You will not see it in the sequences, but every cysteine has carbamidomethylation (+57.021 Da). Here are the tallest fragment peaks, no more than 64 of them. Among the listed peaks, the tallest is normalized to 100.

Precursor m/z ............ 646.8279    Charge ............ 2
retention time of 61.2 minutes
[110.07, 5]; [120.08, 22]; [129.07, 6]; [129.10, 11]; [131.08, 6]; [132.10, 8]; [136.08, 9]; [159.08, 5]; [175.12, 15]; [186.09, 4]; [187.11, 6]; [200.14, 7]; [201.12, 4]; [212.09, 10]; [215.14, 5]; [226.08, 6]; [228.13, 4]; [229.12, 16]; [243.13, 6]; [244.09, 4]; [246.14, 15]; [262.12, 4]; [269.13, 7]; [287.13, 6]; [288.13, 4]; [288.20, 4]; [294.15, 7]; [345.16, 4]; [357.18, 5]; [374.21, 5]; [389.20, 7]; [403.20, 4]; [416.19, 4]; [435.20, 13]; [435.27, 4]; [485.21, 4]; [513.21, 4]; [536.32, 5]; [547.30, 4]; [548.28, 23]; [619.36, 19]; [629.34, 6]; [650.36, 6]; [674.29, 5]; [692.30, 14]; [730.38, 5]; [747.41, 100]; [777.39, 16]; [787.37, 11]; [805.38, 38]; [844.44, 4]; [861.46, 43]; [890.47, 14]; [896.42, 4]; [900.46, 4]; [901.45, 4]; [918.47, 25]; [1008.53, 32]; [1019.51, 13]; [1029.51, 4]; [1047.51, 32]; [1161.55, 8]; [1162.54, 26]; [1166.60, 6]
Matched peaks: y1 +I 132.10 | y2 +N 246.14 | y7 844.44 | b5 692.30 | b6 +L 805.38 | b6^2+ 403.20 | b7 +L 918.47 | b8 +E 1047.51 | b9 +N 1161.55 | y2-H2O 228.13 | y2-NH3 229.12 | y3-H2O 357.18 | b5-H2O 674.29 | b6-H2O 787.37 | b7-H2O 900.46 | b8-H2O 1029.51 | a6 777.39 | a7 890.47 | a8 1019.51 | Y immonium 136.08 | b7-H2O isotope 901.45
Proposed peptides:
- EYRENLLENI (prob. 0.99)
Modifications: none
Elemental formula: C56H89N15O20
Precursor error: +0.3 ppm
Share of listed intensity explained: 35%
Backbone bonds with an ion: 6 of 9
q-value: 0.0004
Stretches of unproven order: E1-R3, E4-N5

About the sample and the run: The protein sample was treated with trypsin for digestion. MS/MS on Orbitrap Exploris 480, fragmentation by HCD.